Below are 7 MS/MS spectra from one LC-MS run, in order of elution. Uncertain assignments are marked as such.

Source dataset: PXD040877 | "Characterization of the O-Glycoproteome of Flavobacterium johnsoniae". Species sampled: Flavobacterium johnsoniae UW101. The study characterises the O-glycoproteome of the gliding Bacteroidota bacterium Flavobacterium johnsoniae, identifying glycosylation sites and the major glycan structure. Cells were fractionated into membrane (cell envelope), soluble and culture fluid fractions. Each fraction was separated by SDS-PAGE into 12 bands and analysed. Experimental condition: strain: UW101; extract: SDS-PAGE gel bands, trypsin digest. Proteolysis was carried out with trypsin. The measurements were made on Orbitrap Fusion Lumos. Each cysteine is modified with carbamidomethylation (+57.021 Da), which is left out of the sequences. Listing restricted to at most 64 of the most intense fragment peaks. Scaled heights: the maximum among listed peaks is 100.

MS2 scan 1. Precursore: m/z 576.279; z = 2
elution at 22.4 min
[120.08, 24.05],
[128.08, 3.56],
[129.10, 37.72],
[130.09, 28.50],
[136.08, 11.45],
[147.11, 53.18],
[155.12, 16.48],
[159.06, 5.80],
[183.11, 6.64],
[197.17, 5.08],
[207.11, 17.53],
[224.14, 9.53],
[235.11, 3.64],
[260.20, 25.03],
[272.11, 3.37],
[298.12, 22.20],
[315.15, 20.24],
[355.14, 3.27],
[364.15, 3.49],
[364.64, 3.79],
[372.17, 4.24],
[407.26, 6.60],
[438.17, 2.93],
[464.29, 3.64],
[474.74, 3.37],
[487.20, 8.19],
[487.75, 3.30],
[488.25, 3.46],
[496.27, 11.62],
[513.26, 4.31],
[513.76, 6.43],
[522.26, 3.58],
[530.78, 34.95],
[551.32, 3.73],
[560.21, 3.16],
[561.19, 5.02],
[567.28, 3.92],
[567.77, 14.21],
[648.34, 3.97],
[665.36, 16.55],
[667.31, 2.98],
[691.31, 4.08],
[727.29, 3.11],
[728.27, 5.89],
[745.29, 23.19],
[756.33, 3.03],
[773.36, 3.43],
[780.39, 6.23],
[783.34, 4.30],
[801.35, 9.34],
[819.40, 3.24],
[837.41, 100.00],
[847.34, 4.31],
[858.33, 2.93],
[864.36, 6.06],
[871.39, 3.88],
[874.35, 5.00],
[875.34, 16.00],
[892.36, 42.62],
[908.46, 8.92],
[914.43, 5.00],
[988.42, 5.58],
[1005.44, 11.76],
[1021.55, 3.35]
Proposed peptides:
#1 [+26.0157]-CKGDNSGFIK (confidence 0.90)
Theoretical neutral mass: 1150.5441 Da
Bonds covered: 8 of 9
Taxon: Flavobacterium johnsoniae
Precursor neutral mass: 1150.543 Da
Explained peaks:
147.11 y1+
260.20 y2+
407.26 y3+
464.29 y4+
551.32 y5+
665.36 y6+
780.39 y7+
837.41 y8+
315.15 b2+
372.17 b3+
487.20 b4+
745.29 b7+
892.36 b8+
1005.44 b9+
129.10 y1-H2O+
130.09 y1-NH3+
648.34 y6-NH3+
819.40 y8-H2O+
474.74 y9-NH3++
298.12 b2-NH3+
355.14 b3-NH3+
727.29 b7-H2O+
728.27 b7-NH3+
364.15 b7-H2O++
874.35 b8-H2O+
875.34 b8-NH3+
438.17 b8-NH3++
988.42 b9-NH3+
159.06 a1+
864.36 a8+
567.28 precursor-H2O++
567.77 precursor-NH3++
120.08 Imm-F

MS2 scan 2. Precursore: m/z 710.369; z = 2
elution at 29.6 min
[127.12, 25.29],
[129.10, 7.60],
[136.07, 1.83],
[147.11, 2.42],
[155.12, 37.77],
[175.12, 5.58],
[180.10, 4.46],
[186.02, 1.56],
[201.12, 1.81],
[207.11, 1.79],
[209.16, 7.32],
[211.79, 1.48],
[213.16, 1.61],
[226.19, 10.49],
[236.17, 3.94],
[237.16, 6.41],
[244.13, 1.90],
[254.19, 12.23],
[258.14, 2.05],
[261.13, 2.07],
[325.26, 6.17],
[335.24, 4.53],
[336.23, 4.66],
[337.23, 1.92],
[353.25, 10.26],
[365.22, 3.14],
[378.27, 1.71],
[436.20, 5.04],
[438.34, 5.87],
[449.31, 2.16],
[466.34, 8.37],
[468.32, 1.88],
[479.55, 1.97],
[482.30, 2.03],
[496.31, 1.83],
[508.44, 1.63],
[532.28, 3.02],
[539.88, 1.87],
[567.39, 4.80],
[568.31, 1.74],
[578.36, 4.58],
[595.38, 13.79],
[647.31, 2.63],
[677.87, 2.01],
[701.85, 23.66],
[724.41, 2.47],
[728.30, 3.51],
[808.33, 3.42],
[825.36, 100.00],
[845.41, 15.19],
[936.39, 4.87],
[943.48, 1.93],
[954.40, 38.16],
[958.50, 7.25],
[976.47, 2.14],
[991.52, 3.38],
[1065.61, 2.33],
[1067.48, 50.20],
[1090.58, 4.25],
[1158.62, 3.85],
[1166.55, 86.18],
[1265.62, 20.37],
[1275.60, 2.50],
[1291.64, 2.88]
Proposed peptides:
#1 LM[+15.9949]TVLPTDTAANR at M+1 (confidence 0.30)
Precursor neutral mass: 1418.723 Da (M+1 peak)
Explained peaks:
175.12 y1+
532.28 y5+
647.31 y6+
845.41 y8+
958.50 y9+
1158.62 y11+
261.13 b2+
677.87 precursor-CH4SO++

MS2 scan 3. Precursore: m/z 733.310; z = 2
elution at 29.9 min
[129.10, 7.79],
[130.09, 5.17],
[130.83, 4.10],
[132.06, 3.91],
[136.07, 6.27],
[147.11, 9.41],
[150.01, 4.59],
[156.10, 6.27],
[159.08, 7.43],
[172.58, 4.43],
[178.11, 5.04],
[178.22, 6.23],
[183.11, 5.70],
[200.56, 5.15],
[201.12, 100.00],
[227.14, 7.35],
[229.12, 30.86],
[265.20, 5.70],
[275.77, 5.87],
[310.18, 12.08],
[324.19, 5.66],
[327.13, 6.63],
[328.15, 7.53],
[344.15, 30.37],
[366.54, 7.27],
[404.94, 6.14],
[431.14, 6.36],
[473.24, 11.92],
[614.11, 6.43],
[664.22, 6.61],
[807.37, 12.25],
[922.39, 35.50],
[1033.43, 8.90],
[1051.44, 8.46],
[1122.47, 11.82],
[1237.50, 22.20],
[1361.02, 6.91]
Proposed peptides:
#1 DIDAEN[+0.9840]GNYYYK (confidence 0.99)
Elemental formula: C65H88N14O25
Theoretical neutral mass: 1464.6045 Da
Bonds covered: 8 of 11
Taxon: Flavobacterium johnsoniae
Precursor neutral mass: 1464.605 Da
Explained peaks:
147.11 y1+
310.18 y2+
473.24 y3+
807.37 y6+
922.39 y7+
1051.44 y8+
1122.47 y9+
1237.50 y10+
229.12 b2+
344.15 b3+
129.10 y1-H2O+
130.09 y1-NH3+
1033.43 y8-H2O+
201.12 a2+
327.13 int. YY
431.14 int. DAEN[+0.9840]
136.07 Imm-Y

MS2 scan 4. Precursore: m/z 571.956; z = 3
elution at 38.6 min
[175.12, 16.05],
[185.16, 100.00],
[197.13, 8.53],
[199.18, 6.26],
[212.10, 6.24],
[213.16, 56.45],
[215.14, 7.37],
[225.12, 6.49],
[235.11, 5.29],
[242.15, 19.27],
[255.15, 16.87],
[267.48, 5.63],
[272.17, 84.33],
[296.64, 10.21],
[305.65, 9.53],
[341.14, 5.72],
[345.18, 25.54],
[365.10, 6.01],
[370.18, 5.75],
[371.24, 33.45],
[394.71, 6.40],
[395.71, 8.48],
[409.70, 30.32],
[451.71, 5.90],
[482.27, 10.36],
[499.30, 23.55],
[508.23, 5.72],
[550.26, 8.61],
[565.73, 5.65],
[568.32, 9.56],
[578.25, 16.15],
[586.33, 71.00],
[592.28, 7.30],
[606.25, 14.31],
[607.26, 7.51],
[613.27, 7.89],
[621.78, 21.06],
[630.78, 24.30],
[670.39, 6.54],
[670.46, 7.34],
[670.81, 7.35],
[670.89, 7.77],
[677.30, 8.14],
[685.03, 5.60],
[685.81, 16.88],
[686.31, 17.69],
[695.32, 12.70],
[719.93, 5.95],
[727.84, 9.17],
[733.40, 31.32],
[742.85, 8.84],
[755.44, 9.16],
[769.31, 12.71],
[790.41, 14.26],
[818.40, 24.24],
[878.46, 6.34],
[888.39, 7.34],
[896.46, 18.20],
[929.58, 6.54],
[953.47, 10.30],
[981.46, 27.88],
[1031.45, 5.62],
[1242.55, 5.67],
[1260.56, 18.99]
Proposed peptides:
#1 IVLQPNEYFSQVPR and an aluminium ion in place of three protons (+23.958 Da), position not fixed by the fragments (confidence 0.90)
Taxon: Flavobacterium johnsoniae
Precursor neutral mass: 1712.846 Da
Explained peaks:
175.12 y1+
272.17 y2+
371.24 y3+
499.30 y4+
586.33 y5+
733.40 y6+
896.46 y7+
1260.56 y10+
630.78 y10++
213.16 b2+
818.40 b7+
981.46 b8+
255.15 y2-NH3+
482.27 y4-NH3+
568.32 y5-H2O+
878.46 y7-H2O+
1031.45 y8-H2O+
1242.55 y10-H2O+
621.78 y10-H2O++
685.81 y11-H2O++
742.85 y12-NH3++
185.16 a2+
790.41 a7+
953.47 a8+
197.13 int. VP
212.10 int. PN
235.11 int. FS
242.15 int. LQ
365.10 int. PNE[+23.9581]
686.31 y11-H2O++ isotope

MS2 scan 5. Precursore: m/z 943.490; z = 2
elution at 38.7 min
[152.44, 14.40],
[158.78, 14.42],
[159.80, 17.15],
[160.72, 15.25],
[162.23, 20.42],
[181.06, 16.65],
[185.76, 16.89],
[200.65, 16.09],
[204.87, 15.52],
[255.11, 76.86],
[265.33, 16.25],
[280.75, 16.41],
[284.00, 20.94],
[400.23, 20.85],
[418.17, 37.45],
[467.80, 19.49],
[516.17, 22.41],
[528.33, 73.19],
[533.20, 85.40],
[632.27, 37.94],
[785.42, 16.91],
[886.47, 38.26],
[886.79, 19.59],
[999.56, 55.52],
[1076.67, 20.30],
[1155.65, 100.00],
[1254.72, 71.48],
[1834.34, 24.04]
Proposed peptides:
#1 [+26.0157]-NNYDVVGVITAADKPAGR (confidence 0.85)
Theoretical neutral mass: 1884.9694 Da
Bonds covered: 10 of 17
Taxon: Flavobacterium johnsoniae
Precursor neutral mass: 1884.965 Da
Explained peaks:
400.23 y4+
528.33 y5+
785.42 y8+
886.47 y9+
999.56 y10+
1155.65 y12+
1254.72 y13+
255.11 b2+
418.17 b3+
533.20 b4+
632.27 b5+
516.17 b4-NH3+

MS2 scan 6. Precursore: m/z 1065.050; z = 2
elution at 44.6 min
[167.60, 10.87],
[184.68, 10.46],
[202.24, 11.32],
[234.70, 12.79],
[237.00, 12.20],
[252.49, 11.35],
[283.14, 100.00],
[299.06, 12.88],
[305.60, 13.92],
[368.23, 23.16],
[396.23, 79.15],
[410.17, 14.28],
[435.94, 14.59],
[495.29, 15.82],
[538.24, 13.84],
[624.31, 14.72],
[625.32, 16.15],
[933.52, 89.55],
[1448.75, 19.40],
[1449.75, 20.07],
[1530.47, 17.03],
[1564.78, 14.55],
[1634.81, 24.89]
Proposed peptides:
#1 [+26.0157]-GAQLVADGLETDPIVFTSNR (confidence 0.40)
Precursor neutral mass: 2128.085 Da
Explained peaks:
624.31 y5+
933.52 y8+
1448.75 y13+
1634.81 y15+
283.14 b3+
396.23 b4+
495.29 b5+
368.23 a4+
1449.75 y13+ isotope

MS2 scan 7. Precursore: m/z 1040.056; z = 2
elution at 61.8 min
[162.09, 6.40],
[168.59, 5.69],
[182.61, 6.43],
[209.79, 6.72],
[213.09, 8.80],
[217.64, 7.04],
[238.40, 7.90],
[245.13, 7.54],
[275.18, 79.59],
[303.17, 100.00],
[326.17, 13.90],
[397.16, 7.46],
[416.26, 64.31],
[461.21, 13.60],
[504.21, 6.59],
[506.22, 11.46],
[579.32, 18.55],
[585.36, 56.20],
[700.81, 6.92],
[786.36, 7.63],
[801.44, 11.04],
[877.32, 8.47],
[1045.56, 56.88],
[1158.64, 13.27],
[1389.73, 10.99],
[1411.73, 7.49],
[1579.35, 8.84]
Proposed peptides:
#1 [+26.0157]-YLIYLNDLPFTDPDILK (confidence 0.40)
Precursor neutral mass: 2078.097 Da
Explained peaks:
585.36 y5+
801.44 y7+
1045.56 y9+
1158.64 y10+
303.17 b2+
416.26 b3+
579.32 b4+
162.09 a1+
275.18 a2+
213.09 int. DP
245.13 int. PF
326.17 int. DLP
461.21 int. PFTD
506.22 int. YLND